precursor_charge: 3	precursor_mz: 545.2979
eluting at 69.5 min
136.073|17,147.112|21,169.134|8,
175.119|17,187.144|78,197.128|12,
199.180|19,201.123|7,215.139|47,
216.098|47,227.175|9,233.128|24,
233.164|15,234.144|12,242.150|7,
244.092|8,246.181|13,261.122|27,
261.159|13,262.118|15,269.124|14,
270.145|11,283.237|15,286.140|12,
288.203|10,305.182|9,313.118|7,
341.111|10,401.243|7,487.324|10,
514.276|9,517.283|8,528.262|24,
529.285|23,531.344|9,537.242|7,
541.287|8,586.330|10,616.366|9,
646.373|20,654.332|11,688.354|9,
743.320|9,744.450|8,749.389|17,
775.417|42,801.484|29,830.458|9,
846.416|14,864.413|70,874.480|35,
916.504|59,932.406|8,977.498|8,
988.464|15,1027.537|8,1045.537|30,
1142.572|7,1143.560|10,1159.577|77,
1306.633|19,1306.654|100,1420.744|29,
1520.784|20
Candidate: ITIFNEDGKEIQVK
Probability: 99%
Other candidates: none
Modified residues: none
Molecular formula: C73H120N18O24
Mass error: -0.3 ppm
Share of listed intensity explained: 50%
Bond coverage: 12 of 13
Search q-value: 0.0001
Source protein: cAMP-dependent protein kinase type II regulatory subunit (g.43130, A0A1B6ENV6)
Position in protein: 295-308
Stretches of unproven order: I11-Q12
Ions assigned: 1306.65: y11 | 187.14: a2 | 1159.58: y10 | 916.50: y8 | 215.14: b2 | 216.10: internal NE-CO | 1045.54: y9 | 801.48: y7 | 147.11: y1 | 1520.78: y13 | 233.16: internal IF-CO | 262.12: internal FN | 246.18: y2 | 261.16: internal IF | 197.13: b2-H2O | 487.32: y4 | 616.37: y5 | 514.28: y9-H2O++ | 1027.54: y9-H2O | 744.45: y6 | 244.09: internal NE | 1142.57: y10-NH3 | 242.15: internal IQ | 401.24: y7++

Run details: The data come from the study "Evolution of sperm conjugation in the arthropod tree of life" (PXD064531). Experimental condition: organism: Cuerna striata; material: spermatostyles (pooled from several males); extract: SDS-PAGE gel slice, in-gel tryptic digest; fraction: gel slice 3. Digestion enzyme: trypsin. The instrument in this experiment was Orbitrap Fusion Lumos.